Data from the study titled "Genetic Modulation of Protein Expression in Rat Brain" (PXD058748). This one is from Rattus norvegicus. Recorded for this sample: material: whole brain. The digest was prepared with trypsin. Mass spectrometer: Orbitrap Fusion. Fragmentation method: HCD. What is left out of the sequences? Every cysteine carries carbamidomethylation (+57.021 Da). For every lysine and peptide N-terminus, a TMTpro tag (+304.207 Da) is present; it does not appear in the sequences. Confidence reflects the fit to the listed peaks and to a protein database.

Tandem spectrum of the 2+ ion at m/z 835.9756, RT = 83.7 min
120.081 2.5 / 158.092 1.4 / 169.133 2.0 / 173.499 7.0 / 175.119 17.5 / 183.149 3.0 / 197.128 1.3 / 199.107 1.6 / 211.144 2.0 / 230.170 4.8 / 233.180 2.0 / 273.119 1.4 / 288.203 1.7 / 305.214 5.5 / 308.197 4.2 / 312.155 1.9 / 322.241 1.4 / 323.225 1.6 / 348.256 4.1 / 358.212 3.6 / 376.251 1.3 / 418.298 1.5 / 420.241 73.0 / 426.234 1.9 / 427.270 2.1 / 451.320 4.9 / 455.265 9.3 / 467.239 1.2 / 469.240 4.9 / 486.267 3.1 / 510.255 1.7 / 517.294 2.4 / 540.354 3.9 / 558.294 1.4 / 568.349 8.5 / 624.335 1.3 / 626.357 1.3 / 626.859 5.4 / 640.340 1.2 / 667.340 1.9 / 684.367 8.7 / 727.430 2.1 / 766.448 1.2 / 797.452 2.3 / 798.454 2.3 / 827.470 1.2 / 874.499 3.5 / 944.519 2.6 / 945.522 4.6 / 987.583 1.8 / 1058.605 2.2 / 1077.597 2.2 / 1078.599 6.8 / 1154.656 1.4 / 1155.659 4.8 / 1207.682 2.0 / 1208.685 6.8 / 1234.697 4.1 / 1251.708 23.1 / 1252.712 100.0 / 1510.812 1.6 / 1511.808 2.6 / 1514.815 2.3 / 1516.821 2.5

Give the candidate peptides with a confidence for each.
DPPIFIPTPVDR
Est. probability: 99%

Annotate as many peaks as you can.
mz,ion
175.119,y1
486.267,y4
684.367,y6
797.452,y7
944.519,y8
1154.656,y10
1251.708,y11
626.357,y11++
420.241,b1
517.294,b2
727.430,b4
874.499,b5
987.583,b6
158.092,y1-NH3
273.119,y2-NH3
469.240,y4-NH3
667.340,y6-NH3
169.133,PV-CO internal
183.149,PI-CO internal
197.128,PV internal
199.107,PT internal
211.144,PI internal
308.197,PPI internal
312.155,PVD internal
358.212,PIF internal
455.265,PPIF internal
510.255,PTPVD internal
568.349,PPIFI internal
120.081,F immonium
305.214,intact tag
798.454,y7 13C

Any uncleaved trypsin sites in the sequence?
No site was missed.

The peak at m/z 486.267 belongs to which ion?
Ion y4 is the peak at m/z 486.267: the last 4 residues (PVDR), charge 1+.

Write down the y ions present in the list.
y1, y4, y6, y7, y8, y10 and y11.

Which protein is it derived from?
Nucleoporin 205 (Nup205, A0A8I5ZJ67), residues 1645 to 1656.